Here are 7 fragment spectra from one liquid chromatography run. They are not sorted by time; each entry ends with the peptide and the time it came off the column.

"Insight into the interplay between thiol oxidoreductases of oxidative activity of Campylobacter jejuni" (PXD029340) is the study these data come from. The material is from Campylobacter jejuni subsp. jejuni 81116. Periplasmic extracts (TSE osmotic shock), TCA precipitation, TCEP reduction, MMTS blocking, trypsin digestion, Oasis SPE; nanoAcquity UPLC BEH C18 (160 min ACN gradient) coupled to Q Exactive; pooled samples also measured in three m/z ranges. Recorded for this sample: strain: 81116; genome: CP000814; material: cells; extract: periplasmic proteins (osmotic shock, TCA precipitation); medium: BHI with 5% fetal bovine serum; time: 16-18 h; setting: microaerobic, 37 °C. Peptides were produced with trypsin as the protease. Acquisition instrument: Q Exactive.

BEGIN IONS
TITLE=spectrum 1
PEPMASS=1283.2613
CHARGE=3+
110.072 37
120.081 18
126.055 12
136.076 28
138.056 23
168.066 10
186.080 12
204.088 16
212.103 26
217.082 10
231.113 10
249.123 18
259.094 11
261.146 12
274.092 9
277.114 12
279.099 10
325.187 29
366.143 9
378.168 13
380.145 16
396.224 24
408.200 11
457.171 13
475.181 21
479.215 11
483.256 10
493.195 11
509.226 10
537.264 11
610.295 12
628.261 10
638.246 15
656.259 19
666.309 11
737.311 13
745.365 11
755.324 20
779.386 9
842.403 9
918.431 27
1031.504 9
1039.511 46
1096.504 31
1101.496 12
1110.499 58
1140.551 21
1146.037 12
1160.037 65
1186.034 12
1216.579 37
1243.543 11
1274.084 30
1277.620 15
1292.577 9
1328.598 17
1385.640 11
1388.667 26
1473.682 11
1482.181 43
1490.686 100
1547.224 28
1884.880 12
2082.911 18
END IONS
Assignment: EFTDYVLPNLAVDNGEADANFFQHTPYLEEFNK (confidence 99%)
Ion assignments: 1490.686 is y26²⁺ | 1039.511 is y8 | 1482.181 is y26-NH3²⁺ | 110.072 is Imm-H | 325.187 is int LPN | 136.076 is Imm-Y | 1547.224 is y27²⁺ | 212.103 is int PN | 1388.667 is y11-NH3 | 396.224 is int PNLA | 475.181 is b4-H2O | 1140.551 is y9 | 755.324 is b6 | 656.259 is b5 | 120.081 is Imm-F | 249.123 is a2 | 1328.598 is y23²⁺ | 380.145 is int TDY | 1277.620 is y10 | 638.246 is b5-H2O | 737.311 is b6-H2O | 378.168 is b3 | 1884.880 is y15 | 277.114 is b2 | 1186.034 is y20²⁺ | 1243.543 is y21²⁺ | 666.309 is y5 | 479.215 is int TDYV | 493.195 is b4 | 537.264 is y4 | 259.094 is int EE | 217.082 is int TD | 628.261 is a5 | 279.099 is int DY | 779.386 is y6
tR = 165.3 min

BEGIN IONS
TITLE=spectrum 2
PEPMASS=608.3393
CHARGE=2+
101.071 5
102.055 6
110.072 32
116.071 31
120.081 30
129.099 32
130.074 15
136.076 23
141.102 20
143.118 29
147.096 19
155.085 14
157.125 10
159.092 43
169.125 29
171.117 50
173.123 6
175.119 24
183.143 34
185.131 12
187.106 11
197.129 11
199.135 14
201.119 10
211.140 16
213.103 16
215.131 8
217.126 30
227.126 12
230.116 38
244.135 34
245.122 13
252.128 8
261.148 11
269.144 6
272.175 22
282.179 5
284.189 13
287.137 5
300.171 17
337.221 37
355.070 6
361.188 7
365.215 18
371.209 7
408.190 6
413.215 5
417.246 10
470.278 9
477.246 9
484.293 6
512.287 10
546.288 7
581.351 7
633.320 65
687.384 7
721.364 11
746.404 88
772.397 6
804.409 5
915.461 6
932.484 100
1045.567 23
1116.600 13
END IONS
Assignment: VAIWLSELER (confidence 99%)
Ion assignments: 932.484 is y7 | 746.404 is y6 | 633.320 is y5 | 159.092 is Imm-W | 143.118 is a2 | 175.119 is y1 | 1045.567 is y8 | 1116.600 is y9 | 417.246 is y3 | 470.278 is b4 | 546.288 is y4 | 371.209 is int AIW | 102.055 is Imm-E | 915.461 is y7-NH3 | 484.293 is int AIWL | 287.137 is y2-NH3
tR = 121.9 min

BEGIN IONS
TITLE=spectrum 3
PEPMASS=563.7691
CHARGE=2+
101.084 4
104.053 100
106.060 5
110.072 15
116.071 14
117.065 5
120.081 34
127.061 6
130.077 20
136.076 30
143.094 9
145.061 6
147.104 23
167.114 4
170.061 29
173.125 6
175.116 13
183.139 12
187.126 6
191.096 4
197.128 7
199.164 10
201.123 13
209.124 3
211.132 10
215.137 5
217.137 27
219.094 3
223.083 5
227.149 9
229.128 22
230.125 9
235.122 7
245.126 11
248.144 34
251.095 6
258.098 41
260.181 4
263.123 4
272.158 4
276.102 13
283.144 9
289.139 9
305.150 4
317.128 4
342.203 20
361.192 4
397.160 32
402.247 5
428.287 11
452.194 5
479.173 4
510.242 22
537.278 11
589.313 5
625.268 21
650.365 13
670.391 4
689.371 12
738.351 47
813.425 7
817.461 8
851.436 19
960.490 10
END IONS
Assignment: GSMILDIC(+45.99)TK (confidence 99%)
Ion assignments: 104.053 is Imm-M | 738.351 is y6 | 397.160 is y3 | 510.242 is y4 | 625.268 is y5 | 342.203 is int ILD | 851.436 is y7 | 276.102 is b3 | 145.061 is b2 | 117.065 is a2
tR = 124.4 min

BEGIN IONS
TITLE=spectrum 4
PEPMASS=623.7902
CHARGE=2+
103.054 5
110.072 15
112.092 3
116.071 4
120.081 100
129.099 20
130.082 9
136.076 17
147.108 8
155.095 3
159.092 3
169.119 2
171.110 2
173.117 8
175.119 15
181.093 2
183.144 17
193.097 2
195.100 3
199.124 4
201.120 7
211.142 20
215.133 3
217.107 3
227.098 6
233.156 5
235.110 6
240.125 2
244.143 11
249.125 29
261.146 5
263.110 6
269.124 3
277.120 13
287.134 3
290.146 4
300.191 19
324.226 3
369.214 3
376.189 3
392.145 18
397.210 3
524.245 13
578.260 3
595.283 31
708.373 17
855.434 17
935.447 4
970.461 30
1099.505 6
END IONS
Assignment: FEDFLAGYER (confidence 99%)
Ion assignments: 120.081 is Imm-F | 595.283 is y5 | 970.461 is y8 | 249.125 is a2 | 392.145 is b3 | 136.076 is Imm-Y | 855.434 is y7 | 708.373 is y6 | 175.119 is y1 | 277.120 is b2 | 524.245 is y4 | 1099.505 is y9 | 578.260 is y5-NH3 | 287.134 is y2-NH3 | 376.189 is int DFL
tR = 106.3 min

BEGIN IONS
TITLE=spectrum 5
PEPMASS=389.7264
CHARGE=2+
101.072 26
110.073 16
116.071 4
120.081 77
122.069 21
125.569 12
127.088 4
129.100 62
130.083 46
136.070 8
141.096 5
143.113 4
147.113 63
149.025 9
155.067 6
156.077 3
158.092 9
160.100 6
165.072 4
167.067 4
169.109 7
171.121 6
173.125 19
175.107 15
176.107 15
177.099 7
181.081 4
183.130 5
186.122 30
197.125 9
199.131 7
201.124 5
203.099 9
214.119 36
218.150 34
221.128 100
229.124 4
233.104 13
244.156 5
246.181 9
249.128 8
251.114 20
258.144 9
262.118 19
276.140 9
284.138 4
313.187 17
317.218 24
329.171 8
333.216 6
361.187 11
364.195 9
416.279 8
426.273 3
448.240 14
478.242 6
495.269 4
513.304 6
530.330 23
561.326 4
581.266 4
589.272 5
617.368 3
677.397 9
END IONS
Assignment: TFNVVAK (confidence 99%)
Ion assignments: 221.128 is a2 | 120.081 is Imm-F | 147.113 is y1 | 218.150 is y2 | 317.218 is y3 | 530.330 is y5 | 313.187 is int NVV | 361.187 is int FNV | 677.397 is y6 | 513.304 is y5-NH3 | 201.124 is y2-NH3
tR = 38.5 min

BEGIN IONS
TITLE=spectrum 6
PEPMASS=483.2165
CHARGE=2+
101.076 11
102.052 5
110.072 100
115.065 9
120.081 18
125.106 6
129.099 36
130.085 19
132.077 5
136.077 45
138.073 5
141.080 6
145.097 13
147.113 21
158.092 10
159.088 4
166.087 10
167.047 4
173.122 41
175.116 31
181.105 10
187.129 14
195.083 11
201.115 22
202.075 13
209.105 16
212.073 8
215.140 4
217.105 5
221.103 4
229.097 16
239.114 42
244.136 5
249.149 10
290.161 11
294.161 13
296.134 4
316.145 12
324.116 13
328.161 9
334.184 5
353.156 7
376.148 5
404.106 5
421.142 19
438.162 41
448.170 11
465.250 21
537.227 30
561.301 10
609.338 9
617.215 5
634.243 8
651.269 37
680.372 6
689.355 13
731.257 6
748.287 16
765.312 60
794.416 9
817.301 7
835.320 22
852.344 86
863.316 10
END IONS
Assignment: LSNNVNC(+45.99)R (confidence 99%)
Ion assignments: 852.344 is y7 | 765.312 is y6 | 438.162 is y3 | 651.269 is y5 | 175.116 is y1 | 537.227 is y4 | 835.320 is y7-NH3 | 748.287 is y6-NH3 | 324.116 is y2 | 158.092 is y1-NH3 | 328.161 is int NNV | 634.243 is y5-NH3
tR = 32.6 min

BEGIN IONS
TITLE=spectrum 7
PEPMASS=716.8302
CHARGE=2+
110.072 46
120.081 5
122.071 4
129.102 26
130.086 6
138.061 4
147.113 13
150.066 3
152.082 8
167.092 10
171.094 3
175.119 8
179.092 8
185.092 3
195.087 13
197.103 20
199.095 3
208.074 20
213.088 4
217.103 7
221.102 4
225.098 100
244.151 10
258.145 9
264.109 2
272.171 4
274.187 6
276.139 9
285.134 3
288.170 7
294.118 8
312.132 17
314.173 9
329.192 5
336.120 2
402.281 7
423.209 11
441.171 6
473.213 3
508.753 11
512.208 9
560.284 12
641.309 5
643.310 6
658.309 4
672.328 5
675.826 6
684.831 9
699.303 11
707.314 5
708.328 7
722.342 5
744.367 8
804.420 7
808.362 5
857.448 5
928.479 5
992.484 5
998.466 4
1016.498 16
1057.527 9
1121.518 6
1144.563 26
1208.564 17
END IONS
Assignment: SHSEAITM(+15.99)HFEK (confidence 99%)
Ion assignments: 225.098 is b2 | 110.072 is Imm-H | 1144.563 is y10-CH4SO | 129.102 is y1-H2O | 197.103 is a2 | 312.132 is b3 | 1208.564 is y10 | 147.113 is y1 | 560.284 is y4 | 684.831 is p-CH4SO²⁺ | 258.145 is y2-H2O | 512.208 is b5 | 1057.527 is y9-CH4SO | 294.118 is b3-H2O | 744.367 is y6-CH4SO | 708.328 is p-NH3²⁺ | 130.086 is y1-NH3 | 1121.518 is y9 | 441.171 is b4 | 857.448 is y7-CH4SO | 707.314 is y5 | 120.081 is Imm-F | 992.484 is y8 | 808.362 is y6 | 285.134 is int HF
tR = 30.9 min